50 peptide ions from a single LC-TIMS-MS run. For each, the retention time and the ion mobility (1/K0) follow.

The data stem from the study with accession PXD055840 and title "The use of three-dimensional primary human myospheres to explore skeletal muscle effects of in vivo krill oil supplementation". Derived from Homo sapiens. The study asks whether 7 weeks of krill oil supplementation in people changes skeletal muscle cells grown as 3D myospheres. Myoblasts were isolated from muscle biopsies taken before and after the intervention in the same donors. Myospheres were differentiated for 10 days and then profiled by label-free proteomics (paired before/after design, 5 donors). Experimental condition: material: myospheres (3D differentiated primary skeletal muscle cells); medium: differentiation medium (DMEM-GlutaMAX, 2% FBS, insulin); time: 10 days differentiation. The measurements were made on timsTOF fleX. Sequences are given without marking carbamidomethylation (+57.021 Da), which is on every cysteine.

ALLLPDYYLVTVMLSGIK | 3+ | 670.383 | 42.1 min | 0.937
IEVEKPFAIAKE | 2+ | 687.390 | 23.0 min | 0.955
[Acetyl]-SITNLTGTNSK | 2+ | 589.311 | 18.9 min | 0.856
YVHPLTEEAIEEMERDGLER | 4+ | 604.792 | 31.4 min | 0.886
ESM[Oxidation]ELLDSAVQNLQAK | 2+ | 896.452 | 30.8 min | 1.101
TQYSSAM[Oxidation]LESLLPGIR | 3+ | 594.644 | 35.6 min | 0.860
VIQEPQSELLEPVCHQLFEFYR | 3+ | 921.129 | 38.6 min | 0.995
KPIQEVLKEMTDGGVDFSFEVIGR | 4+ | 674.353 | 40.8 min | 0.913
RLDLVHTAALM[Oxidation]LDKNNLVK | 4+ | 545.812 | 28.6 min | 0.861
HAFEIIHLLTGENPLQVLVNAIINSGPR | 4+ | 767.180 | 42.1 min | 1.019
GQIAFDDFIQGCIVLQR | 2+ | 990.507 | 39.5 min | 1.142
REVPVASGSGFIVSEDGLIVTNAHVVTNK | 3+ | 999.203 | 31.1 min | 1.158
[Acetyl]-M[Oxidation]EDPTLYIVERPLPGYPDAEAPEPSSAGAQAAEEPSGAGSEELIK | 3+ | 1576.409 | 37.1 min | 1.252
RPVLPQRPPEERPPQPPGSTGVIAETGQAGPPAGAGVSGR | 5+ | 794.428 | 21.9 min | 0.934
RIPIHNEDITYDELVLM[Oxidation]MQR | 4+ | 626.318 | 31.3 min | 0.909
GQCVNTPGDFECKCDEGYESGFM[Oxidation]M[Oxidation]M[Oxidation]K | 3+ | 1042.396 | 21.9 min | 0.984
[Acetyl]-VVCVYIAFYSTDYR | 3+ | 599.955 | 27.9 min | 0.902
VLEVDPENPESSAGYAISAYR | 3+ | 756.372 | 31.4 min | 1.007
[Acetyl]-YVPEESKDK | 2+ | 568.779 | 13.3 min | 0.864
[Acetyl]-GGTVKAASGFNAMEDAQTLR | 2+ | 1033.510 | 24.2 min | 1.175
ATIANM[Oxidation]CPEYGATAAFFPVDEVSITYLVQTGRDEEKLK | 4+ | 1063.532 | 40.3 min | 1.190
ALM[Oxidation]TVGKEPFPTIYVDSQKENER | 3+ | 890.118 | 25.9 min | 1.102
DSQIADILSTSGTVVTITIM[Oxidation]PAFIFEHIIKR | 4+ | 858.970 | 42.1 min | 1.007
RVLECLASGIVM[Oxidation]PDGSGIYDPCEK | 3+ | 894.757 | 31.0 min | 0.964
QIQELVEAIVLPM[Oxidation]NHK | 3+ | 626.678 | 35.6 min | 0.883
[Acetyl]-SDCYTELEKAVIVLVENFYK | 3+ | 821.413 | 42.2 min | 1.052
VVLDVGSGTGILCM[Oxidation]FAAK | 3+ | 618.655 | 36.8 min | 0.932
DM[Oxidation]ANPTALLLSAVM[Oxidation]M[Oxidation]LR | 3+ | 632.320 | 42.1 min | 0.944
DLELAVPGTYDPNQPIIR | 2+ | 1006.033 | 35.6 min | 1.152
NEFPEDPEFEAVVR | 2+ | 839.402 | 31.9 min | 1.043
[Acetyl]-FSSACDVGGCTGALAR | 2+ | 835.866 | 26.9 min | 1.035
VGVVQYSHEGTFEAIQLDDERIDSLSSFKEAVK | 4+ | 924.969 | 32.7 min | 1.108
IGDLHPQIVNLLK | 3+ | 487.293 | 31.6 min | 0.853
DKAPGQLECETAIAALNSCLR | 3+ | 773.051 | 32.9 min | 0.991
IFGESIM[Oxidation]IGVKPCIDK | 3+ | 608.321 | 29.3 min | 0.885
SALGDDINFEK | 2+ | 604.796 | 24.3 min | 0.885
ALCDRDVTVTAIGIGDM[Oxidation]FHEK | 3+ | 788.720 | 28.4 min | 1.022
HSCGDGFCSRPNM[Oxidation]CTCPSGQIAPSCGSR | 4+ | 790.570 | 13.9 min | 0.908
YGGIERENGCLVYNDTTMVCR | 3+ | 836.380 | 27.6 min | 1.008
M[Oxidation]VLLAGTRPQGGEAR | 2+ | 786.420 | 23.2 min | 1.005
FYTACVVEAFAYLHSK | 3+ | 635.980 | 37.1 min | 0.904
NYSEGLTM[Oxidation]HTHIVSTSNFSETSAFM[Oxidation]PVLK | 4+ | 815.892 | 29.0 min | 1.009
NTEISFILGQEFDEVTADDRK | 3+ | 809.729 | 38.6 min | 1.004
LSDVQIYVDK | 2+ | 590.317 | 23.2 min | 0.882
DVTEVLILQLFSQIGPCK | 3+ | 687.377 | 42.1 min | 0.905
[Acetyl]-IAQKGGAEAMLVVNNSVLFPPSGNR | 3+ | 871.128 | 37.1 min | 1.079
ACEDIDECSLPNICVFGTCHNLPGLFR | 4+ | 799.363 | 38.6 min | 0.977
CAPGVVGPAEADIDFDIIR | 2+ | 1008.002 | 36.7 min | 1.158
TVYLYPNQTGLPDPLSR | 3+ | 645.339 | 36.5 min | 0.894
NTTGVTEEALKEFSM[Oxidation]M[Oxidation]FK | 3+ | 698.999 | 35.2 min | 0.930